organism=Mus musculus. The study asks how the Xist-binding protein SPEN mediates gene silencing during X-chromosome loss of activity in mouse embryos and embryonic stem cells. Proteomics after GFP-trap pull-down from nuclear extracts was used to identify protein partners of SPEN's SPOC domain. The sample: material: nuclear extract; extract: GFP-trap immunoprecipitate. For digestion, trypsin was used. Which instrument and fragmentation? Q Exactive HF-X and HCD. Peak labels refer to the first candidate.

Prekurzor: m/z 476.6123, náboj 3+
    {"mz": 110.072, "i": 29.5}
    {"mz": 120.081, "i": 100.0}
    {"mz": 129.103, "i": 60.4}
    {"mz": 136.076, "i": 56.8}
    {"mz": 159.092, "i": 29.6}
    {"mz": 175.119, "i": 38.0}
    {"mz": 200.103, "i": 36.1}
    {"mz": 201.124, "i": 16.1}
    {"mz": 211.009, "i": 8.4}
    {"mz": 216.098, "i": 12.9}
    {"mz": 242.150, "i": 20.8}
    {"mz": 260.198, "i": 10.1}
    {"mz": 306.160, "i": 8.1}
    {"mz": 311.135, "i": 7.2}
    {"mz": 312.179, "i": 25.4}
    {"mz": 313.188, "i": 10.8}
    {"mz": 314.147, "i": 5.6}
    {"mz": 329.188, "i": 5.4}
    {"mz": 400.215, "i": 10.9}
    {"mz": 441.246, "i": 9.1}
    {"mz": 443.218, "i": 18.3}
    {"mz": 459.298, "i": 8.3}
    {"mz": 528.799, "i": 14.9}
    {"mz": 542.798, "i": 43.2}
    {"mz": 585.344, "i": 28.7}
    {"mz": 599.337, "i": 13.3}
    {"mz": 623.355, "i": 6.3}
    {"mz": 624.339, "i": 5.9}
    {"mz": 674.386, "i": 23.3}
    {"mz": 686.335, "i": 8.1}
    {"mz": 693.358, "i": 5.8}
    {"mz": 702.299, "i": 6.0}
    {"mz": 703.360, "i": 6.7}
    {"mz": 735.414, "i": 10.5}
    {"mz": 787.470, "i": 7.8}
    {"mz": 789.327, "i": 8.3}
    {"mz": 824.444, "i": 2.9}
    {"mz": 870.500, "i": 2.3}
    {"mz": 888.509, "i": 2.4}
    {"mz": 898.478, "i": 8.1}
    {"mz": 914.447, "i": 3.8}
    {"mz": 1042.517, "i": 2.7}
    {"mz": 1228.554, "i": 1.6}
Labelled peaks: 129.103 y1-H2O; 242.150 b2; 260.198 y2; 313.188 b3; 441.246 b4; 459.298 y4; 623.355 b6-H2O; 624.339 b6-NH3; 674.386 y6; 787.470 y7; 870.500 y8-H2O; 888.509 y8
Candidates:
  LQAQVTLTNAQLK | confident
Precursor error: +0.5 ppm
Backbone bonds with an ion: 8 of 12
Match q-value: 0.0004
Protein match: TNFAIP3-interacting protein 1 (Tnip1, Q9WUU8)
Protein positions: 510-522